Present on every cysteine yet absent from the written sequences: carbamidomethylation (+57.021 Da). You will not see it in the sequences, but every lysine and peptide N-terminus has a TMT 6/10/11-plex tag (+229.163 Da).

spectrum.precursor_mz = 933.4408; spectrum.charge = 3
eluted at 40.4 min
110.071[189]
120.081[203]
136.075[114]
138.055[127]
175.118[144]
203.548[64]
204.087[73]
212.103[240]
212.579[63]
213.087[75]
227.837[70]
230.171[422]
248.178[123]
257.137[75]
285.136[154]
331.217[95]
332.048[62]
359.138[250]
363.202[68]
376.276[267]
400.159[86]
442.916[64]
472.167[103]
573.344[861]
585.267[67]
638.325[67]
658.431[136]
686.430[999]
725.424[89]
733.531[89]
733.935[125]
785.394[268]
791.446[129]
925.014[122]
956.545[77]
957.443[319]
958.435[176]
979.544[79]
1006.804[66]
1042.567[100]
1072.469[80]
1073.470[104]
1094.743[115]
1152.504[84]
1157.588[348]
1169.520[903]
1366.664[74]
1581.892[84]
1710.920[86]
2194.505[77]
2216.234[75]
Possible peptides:
- TLEIPGN(deam)SDPN(deam)M(ox)IPDGDFNSYVR 60%
- TLEIPGN(deam)SDP(ox)N(deam)MIPDGDFNSYVR 20%
- TLEIPGN(deam)SDPNM(ox)IPDGDFNSYVR via the M+1 peak 15%
Identified fragments under the best match: 175.118 (y1+), 638.325 (y5+), 785.394 (y6+), 957.443 (y8+), 1072.469 (y9+), 1169.520 (y10+), 585.267 (y10++), 331.217 (b1+), 573.344 (b3+), 686.430 (b4+), 1042.567 (b8+), 1157.588 (b9+), 1152.504 (y10-NH3+), 658.431 (a4+), 213.087 (internal DP), 472.167 (internal PGN(deam)SD), 120.081 (F immonium), 136.075 (Y immonium), 230.171 (cleaved tag), 1073.470 (y9+ M+1)

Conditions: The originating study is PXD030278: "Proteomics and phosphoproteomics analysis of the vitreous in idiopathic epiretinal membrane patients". Biological source: Homo sapiens. The sample: material: vitreous humor. Proteins were digested with trypsin. Instrument = Orbitrap Exploris 480; fragmentation = HCD.